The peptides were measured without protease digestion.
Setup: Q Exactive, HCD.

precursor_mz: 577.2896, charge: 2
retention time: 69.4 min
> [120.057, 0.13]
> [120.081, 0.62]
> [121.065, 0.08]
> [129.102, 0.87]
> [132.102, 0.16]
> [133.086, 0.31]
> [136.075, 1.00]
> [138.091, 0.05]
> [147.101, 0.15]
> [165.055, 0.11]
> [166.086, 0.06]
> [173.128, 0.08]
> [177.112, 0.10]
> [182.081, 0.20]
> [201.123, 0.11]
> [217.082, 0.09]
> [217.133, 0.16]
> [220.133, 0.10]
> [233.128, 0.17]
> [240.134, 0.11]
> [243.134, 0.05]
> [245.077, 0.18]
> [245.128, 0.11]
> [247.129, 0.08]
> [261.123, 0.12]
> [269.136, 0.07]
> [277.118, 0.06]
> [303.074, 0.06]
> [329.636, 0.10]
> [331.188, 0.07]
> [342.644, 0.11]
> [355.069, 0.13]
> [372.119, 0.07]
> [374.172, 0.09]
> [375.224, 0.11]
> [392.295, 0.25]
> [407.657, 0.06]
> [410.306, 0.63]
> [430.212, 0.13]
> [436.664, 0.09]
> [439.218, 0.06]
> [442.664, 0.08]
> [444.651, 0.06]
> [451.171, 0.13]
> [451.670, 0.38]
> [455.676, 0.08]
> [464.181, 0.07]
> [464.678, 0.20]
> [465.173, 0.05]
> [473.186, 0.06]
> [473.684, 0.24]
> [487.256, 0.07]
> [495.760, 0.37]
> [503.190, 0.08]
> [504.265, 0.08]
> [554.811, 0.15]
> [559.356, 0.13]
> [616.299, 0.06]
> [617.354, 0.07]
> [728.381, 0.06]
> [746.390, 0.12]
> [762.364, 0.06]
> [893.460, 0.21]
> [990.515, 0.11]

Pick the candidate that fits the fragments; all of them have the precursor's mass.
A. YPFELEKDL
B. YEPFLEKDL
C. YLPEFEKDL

Choice A (YPFELEKDL). b and y ions matched to peaks: 10 for A, 7 for B and 7 for C.

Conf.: confident, 99%
Peak annotations: 132.102 [y1+] | 247.129 [y2+] | 375.224 [y3+] | 504.265 [y4+] | 617.354 [y5+] | 746.390 [y6+] | 893.460 [y7+] | 990.515 [y8+] | 495.760 [y8++] | 261.123 [b2+] | 728.381 [y6-H2O+] | 233.128 [a2+] | 374.172 [internal PFE] | 487.256 [internal PFEL] | 616.299 [internal PFELE] | 120.081 [immonium F] | 136.075 [immonium Y]